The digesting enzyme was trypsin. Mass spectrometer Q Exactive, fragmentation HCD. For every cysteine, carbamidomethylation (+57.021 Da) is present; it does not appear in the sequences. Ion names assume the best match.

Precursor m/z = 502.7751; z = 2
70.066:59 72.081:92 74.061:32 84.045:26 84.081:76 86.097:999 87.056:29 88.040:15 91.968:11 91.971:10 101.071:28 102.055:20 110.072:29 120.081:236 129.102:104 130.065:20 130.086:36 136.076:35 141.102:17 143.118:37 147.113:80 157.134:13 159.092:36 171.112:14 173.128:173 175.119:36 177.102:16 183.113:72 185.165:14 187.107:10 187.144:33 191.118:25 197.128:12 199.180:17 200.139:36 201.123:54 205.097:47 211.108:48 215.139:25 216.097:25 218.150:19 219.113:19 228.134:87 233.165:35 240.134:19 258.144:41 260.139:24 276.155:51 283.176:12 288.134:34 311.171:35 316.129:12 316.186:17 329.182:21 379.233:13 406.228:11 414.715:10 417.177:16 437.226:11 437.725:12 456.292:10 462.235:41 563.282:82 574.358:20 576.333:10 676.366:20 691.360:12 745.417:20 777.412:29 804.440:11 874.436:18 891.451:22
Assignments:
147.113,y1
276.155,y2
462.235,y3
563.282,y4
676.366,y5
777.412,y6
891.451,y7
228.134,b2
329.182,b3
129.102,y1-H2O
130.086,y1-NH3
258.144,y2-H2O
874.436,y7-NH3
437.226,y7-H2O 2+
211.108,b2-NH3
311.171,b3-H2O
200.139,a2
187.144,int. TI-CO
197.128,int. TI-H2O
215.139,int. TI
216.097,int. NT
260.139,int. TW-CO
288.134,int. TW
316.129,int. WE
316.186,int. TIT
417.177,int. TWE
74.061,immonium T
84.045,immonium E-H2O
84.081,immonium K-NH3
86.097,immonium L/I
87.056,immonium N
102.055,immonium E
159.092,immonium W
437.725,y7-H2O 2+ iso1
Possible identities: {"INTITWEK": "99%"}
Chemical formula: C46H73N11O14
Mass error: +1.8 ppm
Intensity explained: 63%
Backbone bonds with an ion: 7 of 7
Residues whose order the peaks leave open: none